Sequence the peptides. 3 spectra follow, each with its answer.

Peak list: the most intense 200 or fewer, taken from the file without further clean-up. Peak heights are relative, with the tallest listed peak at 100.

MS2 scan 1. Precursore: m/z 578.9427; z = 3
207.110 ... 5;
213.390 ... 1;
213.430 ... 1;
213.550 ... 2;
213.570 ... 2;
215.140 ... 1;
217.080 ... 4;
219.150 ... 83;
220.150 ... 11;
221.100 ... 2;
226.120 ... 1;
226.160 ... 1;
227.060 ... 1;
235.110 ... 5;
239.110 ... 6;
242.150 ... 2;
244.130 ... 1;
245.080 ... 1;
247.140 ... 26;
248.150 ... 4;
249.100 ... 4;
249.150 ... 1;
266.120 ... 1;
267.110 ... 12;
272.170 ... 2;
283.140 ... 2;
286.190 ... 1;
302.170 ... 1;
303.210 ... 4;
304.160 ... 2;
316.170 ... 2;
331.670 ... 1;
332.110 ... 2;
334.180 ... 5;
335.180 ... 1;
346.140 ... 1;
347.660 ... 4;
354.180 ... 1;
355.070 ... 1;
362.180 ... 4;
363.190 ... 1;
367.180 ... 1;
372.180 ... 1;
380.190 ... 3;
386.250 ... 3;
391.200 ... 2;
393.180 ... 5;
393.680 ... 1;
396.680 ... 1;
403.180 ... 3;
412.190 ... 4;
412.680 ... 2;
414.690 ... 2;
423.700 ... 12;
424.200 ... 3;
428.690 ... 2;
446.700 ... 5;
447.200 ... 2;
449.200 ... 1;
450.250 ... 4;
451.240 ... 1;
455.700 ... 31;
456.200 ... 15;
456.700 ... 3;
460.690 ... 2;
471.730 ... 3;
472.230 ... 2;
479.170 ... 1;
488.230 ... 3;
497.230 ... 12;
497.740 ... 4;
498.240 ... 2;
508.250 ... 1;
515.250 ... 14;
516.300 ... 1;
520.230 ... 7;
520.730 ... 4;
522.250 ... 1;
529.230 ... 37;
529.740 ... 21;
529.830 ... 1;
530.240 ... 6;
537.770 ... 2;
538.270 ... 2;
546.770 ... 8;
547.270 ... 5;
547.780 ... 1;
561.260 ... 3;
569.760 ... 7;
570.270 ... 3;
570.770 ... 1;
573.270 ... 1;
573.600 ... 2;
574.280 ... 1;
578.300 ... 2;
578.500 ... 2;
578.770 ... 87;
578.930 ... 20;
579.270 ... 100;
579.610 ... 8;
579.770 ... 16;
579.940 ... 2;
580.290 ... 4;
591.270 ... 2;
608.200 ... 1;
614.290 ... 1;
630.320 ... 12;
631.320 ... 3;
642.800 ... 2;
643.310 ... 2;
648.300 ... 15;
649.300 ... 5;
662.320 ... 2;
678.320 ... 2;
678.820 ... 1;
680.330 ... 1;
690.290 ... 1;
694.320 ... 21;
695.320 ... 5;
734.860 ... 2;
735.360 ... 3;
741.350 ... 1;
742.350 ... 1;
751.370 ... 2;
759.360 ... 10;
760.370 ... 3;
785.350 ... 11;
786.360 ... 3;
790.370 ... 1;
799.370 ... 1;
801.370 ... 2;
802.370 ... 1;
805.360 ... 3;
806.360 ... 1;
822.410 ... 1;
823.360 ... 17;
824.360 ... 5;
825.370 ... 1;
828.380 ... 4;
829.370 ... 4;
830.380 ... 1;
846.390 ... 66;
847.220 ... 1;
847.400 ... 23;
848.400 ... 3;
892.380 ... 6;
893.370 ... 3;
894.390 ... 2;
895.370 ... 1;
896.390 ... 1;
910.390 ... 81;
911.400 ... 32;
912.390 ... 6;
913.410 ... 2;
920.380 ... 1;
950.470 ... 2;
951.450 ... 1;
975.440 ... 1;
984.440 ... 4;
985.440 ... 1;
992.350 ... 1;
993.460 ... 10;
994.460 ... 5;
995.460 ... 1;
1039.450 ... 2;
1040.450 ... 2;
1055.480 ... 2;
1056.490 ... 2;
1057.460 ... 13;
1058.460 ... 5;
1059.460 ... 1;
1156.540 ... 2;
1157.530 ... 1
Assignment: HELAGATAAQHGAESER
Match confidence: confident, 99%
Competing matches: nothing close
Labelled peaks:
226.120,b4²⁺
239.110,a2
249.100,b2-H2O
267.110,b2
304.160,y2
331.670,b7-H2O²⁺
362.180,b3-H2O
367.180,b8-H2O²⁺
380.190,b3
391.200,y3
393.180,y7²⁺
393.680,y7²⁺ isotope
508.250,b5
520.230,y4
569.760,y11-H2O²⁺
573.270,parent-NH3³⁺
573.600,parent-NH3³⁺ isotope
591.270,y5
614.290,y12²⁺
642.800,y13²⁺
648.300,y6
649.300,y6 isotope
662.320,b7-H2O
678.320,y14²⁺
678.820,y14²⁺ isotope
680.330,b7
734.860,y15²⁺
735.360,y15²⁺ isotope
751.370,b8
785.350,y7
786.360,y7 isotope
790.370,y16-H2O²⁺
799.370,y16²⁺
822.410,b9
896.390,y8-NH3
913.410,y8
950.470,b10
984.440,y9
985.440,y9 isotope
1055.480,y10
1056.490,y10 isotope
1156.540,y11

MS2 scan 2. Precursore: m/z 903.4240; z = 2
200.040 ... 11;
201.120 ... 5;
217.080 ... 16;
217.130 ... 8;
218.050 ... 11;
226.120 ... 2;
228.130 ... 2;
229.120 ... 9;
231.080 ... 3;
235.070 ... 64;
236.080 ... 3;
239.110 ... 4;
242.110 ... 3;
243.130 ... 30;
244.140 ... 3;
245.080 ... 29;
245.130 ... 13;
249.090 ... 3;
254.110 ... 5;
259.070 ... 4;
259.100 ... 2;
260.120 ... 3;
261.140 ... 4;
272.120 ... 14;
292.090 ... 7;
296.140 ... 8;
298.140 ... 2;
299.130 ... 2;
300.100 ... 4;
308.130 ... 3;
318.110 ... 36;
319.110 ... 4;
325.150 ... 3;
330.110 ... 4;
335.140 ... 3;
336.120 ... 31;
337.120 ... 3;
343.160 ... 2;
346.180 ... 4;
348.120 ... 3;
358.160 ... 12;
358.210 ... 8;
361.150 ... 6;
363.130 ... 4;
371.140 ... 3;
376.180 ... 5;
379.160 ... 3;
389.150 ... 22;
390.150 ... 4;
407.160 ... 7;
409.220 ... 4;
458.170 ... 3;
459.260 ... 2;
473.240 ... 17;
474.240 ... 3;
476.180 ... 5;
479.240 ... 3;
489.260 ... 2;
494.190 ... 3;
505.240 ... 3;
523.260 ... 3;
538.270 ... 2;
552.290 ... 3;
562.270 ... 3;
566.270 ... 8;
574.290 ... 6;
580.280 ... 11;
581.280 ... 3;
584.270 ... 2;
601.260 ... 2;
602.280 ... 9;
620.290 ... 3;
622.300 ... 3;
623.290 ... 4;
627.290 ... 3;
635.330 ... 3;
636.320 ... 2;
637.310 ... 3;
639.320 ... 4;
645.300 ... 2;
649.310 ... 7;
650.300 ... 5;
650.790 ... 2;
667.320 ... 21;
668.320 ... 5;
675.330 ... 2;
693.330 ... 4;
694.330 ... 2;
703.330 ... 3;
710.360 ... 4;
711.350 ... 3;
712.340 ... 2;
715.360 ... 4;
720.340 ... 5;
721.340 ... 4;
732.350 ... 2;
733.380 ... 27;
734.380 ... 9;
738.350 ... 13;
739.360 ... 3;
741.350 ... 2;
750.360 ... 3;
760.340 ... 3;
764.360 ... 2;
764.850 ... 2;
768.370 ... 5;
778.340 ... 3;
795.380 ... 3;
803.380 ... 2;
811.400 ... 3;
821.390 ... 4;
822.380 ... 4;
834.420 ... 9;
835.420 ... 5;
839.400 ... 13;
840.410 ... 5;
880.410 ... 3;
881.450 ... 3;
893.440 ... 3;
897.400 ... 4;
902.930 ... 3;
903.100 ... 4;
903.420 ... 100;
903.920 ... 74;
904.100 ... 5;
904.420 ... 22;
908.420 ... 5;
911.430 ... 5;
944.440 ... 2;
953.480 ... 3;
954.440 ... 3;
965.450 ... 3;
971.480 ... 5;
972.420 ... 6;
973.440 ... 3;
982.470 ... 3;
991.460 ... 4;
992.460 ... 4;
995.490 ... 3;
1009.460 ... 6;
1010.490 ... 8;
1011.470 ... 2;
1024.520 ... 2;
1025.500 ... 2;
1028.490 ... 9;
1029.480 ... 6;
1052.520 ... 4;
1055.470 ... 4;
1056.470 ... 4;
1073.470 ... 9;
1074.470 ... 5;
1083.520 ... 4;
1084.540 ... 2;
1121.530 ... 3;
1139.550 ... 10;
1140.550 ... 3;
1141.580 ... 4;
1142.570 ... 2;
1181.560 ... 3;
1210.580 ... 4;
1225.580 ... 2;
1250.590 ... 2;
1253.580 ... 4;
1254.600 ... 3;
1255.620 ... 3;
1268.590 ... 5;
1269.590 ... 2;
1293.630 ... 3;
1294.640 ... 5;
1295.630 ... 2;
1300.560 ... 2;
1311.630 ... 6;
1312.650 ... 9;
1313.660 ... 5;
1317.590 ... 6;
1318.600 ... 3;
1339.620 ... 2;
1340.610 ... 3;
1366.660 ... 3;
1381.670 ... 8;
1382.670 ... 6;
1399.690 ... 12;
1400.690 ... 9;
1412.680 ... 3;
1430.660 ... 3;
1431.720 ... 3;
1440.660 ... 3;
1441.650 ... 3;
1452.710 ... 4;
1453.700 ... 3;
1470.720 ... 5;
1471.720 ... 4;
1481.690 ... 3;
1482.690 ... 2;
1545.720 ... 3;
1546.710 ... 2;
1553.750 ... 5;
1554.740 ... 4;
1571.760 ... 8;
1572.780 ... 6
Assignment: SM(ox)TASGNLGHTPFLDEL
Match confidence: confident, 99%
Competing matches: nothing close
Labelled peaks:
231.080,internal-M(ox)T-H2O
235.070,b2
243.130,y2-H2O
245.130,internal-PF
249.090,internal-M(ox)T
261.140,y2
308.130,a3
318.110,b3-H2O
319.110,b3-H2O isotope
336.120,b3
337.120,b3 isotope
343.160,b4-CH4SO
358.160,y3-H2O
358.210,internal-PFL
389.150,b4-H2O
390.150,b4-H2O isotope
407.160,b4
409.220,internal-LGHT
459.260,internal-TPFL
473.240,internal-PFLD
474.240,internal-PFLD isotope
476.180,b5-H2O
489.260,y4
494.190,b5
601.260,b7-CH4SO
602.280,internal-PFLDE
636.320,y5
650.300,b13-H2O²⁺
650.790,b13-NH3²⁺
715.360,y6-H2O
733.380,y6
734.380,y6 isotope
760.340,b8-H2O
764.360,b15-H2O²⁺
764.850,b15-NH3²⁺
778.340,b8
834.420,y7
835.420,y7 isotope
903.420,parent²⁺
903.920,parent²⁺ isotope
904.420,parent²⁺ 2nd isotope
908.420,b10-CH4SO
953.480,y8-H2O
971.480,y8
972.420,b10
1009.460,b11-CH4SO
1010.490,y9-H2O
1028.490,y9
1055.470,b11-H2O
1056.470,b11-H2O isotope
1073.470,b11
1074.470,b11 isotope
1141.580,y10
1253.580,b13-CH4SO
1255.620,y11
1294.640,y12-H2O
1300.560,b13-NH3
1312.650,y12
1313.660,y12 isotope
1317.590,b13
1318.600,b13 isotope
1381.670,y13-H2O
1382.670,y13-H2O isotope
1399.690,y13
1400.690,y13 isotope
1412.680,b14-H2O
1430.660,b14
1452.710,y14-H2O
1470.720,y14
1471.720,y14 isotope
1481.690,b15-CH4SO
1482.690,b15-CH4SO isotope
1545.720,b15
1546.710,b15 isotope
1553.750,y15-H2O
1554.740,y15-H2O isotope
1571.760,y15

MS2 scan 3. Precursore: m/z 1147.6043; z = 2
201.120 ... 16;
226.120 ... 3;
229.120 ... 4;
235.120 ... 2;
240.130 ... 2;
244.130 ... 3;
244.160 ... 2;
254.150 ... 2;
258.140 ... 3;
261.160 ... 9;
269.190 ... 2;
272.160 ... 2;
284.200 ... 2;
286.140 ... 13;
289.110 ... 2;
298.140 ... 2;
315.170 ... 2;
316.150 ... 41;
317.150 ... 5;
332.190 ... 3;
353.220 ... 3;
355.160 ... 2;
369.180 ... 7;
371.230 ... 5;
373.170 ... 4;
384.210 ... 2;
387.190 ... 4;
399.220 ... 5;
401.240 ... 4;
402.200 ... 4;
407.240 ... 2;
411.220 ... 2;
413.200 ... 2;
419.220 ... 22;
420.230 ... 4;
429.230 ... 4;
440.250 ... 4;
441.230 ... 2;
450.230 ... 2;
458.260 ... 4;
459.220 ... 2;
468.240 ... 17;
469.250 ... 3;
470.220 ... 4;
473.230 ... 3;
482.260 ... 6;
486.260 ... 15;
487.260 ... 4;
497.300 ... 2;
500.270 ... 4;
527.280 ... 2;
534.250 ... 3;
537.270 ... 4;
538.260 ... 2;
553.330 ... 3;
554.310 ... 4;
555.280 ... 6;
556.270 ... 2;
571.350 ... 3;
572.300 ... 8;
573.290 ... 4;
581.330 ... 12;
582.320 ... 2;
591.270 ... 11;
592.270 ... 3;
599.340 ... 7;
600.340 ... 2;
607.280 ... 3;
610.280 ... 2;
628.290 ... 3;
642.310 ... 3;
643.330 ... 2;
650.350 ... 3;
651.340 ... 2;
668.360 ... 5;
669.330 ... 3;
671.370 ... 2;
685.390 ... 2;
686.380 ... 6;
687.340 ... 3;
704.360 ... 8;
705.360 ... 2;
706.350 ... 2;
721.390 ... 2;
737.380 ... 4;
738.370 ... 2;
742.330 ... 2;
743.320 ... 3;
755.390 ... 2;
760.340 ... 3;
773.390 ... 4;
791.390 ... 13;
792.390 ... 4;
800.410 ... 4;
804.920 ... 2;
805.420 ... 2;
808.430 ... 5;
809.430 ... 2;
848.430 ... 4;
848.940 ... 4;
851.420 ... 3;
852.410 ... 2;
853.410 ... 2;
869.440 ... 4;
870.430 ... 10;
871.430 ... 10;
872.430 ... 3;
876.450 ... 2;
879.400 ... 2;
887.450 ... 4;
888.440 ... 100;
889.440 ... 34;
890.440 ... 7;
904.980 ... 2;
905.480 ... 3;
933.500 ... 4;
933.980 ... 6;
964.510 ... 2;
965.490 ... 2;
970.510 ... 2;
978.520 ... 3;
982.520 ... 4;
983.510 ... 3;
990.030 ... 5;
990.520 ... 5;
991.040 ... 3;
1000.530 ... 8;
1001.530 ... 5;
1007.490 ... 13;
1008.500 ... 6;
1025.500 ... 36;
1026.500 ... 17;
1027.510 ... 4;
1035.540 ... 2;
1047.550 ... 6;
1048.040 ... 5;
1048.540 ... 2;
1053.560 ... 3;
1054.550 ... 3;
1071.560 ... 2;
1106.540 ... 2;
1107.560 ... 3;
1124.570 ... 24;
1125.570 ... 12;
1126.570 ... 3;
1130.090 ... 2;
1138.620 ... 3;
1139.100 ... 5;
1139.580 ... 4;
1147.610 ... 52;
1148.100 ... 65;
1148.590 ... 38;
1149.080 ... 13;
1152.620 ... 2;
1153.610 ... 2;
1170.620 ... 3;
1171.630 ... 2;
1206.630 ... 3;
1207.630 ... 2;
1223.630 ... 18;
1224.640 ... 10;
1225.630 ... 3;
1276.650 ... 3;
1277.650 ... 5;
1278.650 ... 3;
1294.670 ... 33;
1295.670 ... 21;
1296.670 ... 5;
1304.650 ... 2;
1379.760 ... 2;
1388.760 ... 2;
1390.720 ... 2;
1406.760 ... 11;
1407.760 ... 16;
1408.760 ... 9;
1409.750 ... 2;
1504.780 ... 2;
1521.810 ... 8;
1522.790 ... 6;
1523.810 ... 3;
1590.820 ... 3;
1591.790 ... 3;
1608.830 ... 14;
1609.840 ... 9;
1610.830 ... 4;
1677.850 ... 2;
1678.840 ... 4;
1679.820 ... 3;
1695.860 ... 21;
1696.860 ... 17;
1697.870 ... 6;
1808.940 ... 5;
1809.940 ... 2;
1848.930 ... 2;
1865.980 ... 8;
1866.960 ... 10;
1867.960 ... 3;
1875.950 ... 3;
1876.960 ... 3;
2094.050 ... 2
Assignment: TVDLGLSSNIAVVHPSLGDSANK
Match confidence: confident, 99%
Competing matches: nothing close
Labelled peaks:
201.120,b2
229.120,internal-DL
235.120,internal-HP
244.130,y2-NH3
261.160,y2
286.140,internal-DLG
298.140,b3-H2O
315.170,y3-NH3
316.150,b3
317.150,b3 isotope
332.190,y3
371.230,internal-LGLS
373.170,internal-SLGD
399.220,internal-DLGL
401.240,a4
402.200,y4-NH3
407.240,internal-AVVH
411.220,b4-H2O
419.220,y4
429.230,b4
458.260,a5
468.240,b5-H2O
470.220,internal-PSLGD
486.260,b5
487.260,b5 isotope
534.250,y5
581.330,b6-H2O
591.270,y6
592.270,y6 isotope
599.340,b6
600.340,b6 isotope
668.360,b7-H2O
686.380,b7
687.340,y7-NH3
704.360,y7
705.360,y7 isotope
755.390,b8-H2O
773.390,b8
791.390,y8
792.390,y8 isotope
804.920,y16²⁺
805.420,y16²⁺ isotope
848.430,y17²⁺
869.440,b9-H2O
870.430,b9-NH3
871.430,y9-NH3
872.430,y9-NH3 isotope
887.450,b9
888.440,y9
889.440,y9 isotope
890.440,y9 2nd isotope
904.980,y18²⁺
905.480,y18²⁺ isotope
933.500,y19²⁺
982.520,b10-H2O
983.510,b10-NH3
990.030,y20²⁺
1000.530,b10
1001.530,b10 isotope
1007.490,y10-H2O
1008.500,y10-H2O isotope
1025.500,y10
1026.500,y10 isotope
1027.510,y10 2nd isotope
1047.550,y21²⁺
1053.560,b11-H2O
1054.550,b11-NH3
1071.560,b11
1106.540,y11-H2O
1107.560,y11-NH3
1124.570,y11
1125.570,y11 isotope
1126.570,y11 2nd isotope
1138.620,parent-H2O²⁺
1139.100,parent-NH3²⁺
1152.620,b12-H2O
1170.620,b12
1171.630,b12 isotope
1206.630,y12-NH3
1207.630,y12-NH3 isotope
1223.630,y12
1224.640,y12 isotope
1276.650,y13-H2O
1277.650,y13-NH3
1278.650,y13-NH3 isotope
1294.670,y13
1295.670,y13 isotope
1296.670,y13 2nd isotope
1388.760,b14-H2O
1390.720,y14-NH3
1406.760,b14
1407.760,y14
1408.760,y14 isotope
1504.780,y15-NH3
1521.810,y15
1590.820,b16
1591.790,y16-NH3
1608.830,y16
1609.840,y16 isotope
1610.830,y16 2nd isotope
1677.850,y17-H2O
1678.840,y17-NH3
1695.860,y17
1696.860,y17 isotope
1697.870,y17 2nd isotope
1808.940,y18
1809.940,y18 isotope
1848.930,y19-NH3
1865.980,y19
1875.950,b19
1876.960,b19 isotope
2094.050,y21

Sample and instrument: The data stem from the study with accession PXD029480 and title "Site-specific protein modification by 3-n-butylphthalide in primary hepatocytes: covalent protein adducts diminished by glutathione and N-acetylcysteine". organism=Rattus norvegicus. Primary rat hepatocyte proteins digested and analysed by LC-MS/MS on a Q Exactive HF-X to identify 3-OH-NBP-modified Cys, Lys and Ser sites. Proteins were subjected to digestion with trypsin. Acquisition was done on Q Exactive HF-X.